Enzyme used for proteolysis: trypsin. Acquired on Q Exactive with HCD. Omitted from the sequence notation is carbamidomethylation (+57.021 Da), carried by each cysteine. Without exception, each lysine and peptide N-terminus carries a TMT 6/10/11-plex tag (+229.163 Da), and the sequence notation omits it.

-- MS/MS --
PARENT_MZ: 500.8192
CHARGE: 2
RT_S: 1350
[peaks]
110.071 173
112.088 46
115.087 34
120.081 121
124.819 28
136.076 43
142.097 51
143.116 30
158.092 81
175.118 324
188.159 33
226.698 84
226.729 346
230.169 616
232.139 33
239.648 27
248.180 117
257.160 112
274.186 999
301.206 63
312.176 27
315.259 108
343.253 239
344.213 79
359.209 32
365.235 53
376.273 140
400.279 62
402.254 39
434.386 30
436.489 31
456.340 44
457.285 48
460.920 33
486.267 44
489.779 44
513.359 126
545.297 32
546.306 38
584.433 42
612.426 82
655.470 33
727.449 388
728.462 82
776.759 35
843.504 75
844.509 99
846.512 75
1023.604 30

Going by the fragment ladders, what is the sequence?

Taking the precursor at m/z 500.8192 with its charge of 2+, we get a neutral mass of 999.624 Da.

Take water plus a proton (19.018) as the start and read the y series from the C-terminus:
y1 175.118: +156.100 = R
y2 274.186: +99.068 = V
y? 545.297: +271.111 = a mass that would fit D + R
From the end of the y ladder to the whole peptide (MH+): 455.33 = perhaps L/I + L/I, after taking off the terminal +229.16

From the N-terminus, the b series, with one proton (1.007) as its origin:
b1 343.253: +342.246 = L/I with the terminal +229.16
b2 456.340: +113.087 = L/I
b3 513.359: +57.019 = G
b4 612.426: +99.067 = V
b5 727.449: +115.023 = D
Interval from the last b ion to the full peptide (MH+ less H2O): 255.17 = a mass that would fit R + V

Record: peptide LIGVDVR, matched; mass 999.628 Da, calculated. Note that the steps do not separate L from I.

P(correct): 0.99
Matched peaks:
m/z 112.088: immonium R-NH3
m/z 158.092: y1-NH3
m/z 175.118: y1
m/z 230.169: cleaved tag
m/z 257.160: y2-NH3
m/z 274.186: y2
m/z 315.259: a1
m/z 343.253: b1
m/z 456.340: b2
m/z 513.359: b3
m/z 545.297: y5
m/z 584.433: a4
m/z 612.426: b4
m/z 727.449: b5
m/z 728.462: b5 isotope